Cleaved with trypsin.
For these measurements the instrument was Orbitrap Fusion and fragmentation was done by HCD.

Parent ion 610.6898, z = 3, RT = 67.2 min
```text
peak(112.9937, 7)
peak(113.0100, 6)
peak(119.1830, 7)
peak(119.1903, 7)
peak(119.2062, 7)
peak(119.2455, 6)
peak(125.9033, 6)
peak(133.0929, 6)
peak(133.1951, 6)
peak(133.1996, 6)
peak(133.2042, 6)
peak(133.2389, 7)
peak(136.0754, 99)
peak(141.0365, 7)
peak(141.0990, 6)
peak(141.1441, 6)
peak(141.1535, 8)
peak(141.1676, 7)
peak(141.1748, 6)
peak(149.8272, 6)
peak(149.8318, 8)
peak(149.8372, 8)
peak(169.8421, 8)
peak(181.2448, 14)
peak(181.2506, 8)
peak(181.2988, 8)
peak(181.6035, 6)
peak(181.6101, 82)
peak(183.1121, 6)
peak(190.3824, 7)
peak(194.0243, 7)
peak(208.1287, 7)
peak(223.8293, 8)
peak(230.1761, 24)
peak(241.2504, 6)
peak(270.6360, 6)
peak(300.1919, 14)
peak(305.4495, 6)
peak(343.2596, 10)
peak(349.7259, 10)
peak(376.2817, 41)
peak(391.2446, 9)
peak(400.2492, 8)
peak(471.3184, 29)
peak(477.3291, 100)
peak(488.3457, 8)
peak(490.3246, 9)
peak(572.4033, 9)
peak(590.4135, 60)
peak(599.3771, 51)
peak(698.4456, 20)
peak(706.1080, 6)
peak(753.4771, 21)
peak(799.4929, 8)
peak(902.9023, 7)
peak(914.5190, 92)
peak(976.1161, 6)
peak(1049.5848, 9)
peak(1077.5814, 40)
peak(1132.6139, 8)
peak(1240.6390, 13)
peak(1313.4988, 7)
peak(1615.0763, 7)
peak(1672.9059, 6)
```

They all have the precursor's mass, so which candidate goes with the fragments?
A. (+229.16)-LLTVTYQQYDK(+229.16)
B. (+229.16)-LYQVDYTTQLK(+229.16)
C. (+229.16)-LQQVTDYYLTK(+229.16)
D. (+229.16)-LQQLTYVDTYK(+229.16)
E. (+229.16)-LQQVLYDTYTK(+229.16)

C, (+229.16)-LQQVTDYYLTK(+229.16). Matched b and y fragment ions: 2 for A, 2 for B, 13 for C, 4 for D and 7 for E.

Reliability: firm, 99%
Peak annotations: 477.3291 [y2] | 136.0754 [imm(Y)] | 914.5190 [b6] | 590.4135 [y3] | 599.3771 [b3] | 376.2817 [y1] | 1077.5814 [b7] | 471.3184 [b2] | 753.4771 [y4] | 698.4456 [b4] | 1240.6390 [b8] | 343.2596 [b1] | 1049.5848 [a7] | 572.4033 [y3-H2O] | 799.4929 [b5] | 1132.6139 [y7]